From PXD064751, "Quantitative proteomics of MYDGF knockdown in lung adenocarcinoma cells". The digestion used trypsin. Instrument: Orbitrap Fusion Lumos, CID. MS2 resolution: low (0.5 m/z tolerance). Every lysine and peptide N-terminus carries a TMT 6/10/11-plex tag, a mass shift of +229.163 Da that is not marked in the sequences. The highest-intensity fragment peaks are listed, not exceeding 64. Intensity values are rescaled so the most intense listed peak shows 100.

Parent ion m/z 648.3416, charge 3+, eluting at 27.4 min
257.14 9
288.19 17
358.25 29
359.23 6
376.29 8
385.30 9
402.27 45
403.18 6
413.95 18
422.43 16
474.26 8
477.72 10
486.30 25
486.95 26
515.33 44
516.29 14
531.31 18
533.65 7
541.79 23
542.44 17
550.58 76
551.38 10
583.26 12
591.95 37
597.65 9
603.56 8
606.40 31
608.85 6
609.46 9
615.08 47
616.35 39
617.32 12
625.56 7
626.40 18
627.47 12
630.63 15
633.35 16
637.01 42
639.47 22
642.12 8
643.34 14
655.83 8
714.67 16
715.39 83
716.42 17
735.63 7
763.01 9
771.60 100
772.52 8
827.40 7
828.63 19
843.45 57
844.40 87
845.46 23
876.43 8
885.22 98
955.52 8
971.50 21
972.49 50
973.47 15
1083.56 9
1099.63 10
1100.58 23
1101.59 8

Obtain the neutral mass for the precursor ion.
With 1.00728 as the proton mass, (m/z − 1.00728) × 3 = 1942.003 Da.

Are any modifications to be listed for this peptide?
No, nothing to report.

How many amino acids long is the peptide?
Residues: 12.

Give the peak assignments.
376.29 y1
971.50 y6
486.30 y6(2+)
972.49 b6
486.95 b6(2+)
422.43 b5(2+) or y5(2+)
541.79 b7-H2O(2+) or y7-H2O(2+)
550.58 y7(2+) or b7(2+)
606.40 b8-H2O(2+) or y8-H2O(2+)
615.08 y8(2+) or b8(2+)
843.45 y5 or b5
1083.56 y7-NH3 or b7-NH3
1100.58 y7 or b7
973.47 b6 13C

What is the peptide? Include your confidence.
AQREEEQEHSNK (prob. 85%)